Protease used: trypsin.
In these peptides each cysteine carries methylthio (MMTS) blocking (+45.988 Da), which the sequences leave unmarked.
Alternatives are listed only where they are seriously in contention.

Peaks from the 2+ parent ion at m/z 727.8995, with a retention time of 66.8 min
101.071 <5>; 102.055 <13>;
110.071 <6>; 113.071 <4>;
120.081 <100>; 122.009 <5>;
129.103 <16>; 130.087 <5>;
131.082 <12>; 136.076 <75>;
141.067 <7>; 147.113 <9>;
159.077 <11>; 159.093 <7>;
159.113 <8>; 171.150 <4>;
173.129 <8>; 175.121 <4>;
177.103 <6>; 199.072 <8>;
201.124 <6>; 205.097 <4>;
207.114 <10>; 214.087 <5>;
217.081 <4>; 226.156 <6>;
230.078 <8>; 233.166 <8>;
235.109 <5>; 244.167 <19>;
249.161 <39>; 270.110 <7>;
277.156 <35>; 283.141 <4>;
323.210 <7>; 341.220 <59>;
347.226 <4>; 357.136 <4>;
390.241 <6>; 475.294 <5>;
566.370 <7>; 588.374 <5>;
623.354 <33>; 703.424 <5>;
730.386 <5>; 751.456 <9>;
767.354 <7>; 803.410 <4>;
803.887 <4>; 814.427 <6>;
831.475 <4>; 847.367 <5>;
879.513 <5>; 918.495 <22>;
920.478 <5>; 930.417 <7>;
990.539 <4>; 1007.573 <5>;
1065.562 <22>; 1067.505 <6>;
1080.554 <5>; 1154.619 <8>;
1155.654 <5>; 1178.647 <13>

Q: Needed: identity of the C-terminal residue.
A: Lysine (K).

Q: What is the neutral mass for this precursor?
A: Multiplying (m/z − 1.00728) by 2 gives a neutral mass of 1453.784 Da.

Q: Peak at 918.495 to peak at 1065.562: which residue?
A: Peak-to-peak difference 147.067; matches phenylalanine (F), residue mass 147.068.

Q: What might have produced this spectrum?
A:
* YLLFSQDIQLSK (0.99)

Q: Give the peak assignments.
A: 147.113 y1 | 475.294 y4 | 588.374 y5 | 918.495 y8 | 1065.562 y9 | 1178.647 y10 | 277.156 b2 | 390.241 b3 | 129.103 y1-H2O | 130.087 y1-NH3 | 814.427 y7-NH3 | 249.161 a2 | 173.129 internal LS-CO | 201.124 internal LS | 207.114 internal FS-CO | 235.109 internal FS | 101.071 imm Q | 120.081 imm F | 136.076 imm Y

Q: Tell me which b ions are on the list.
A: b2 and b3.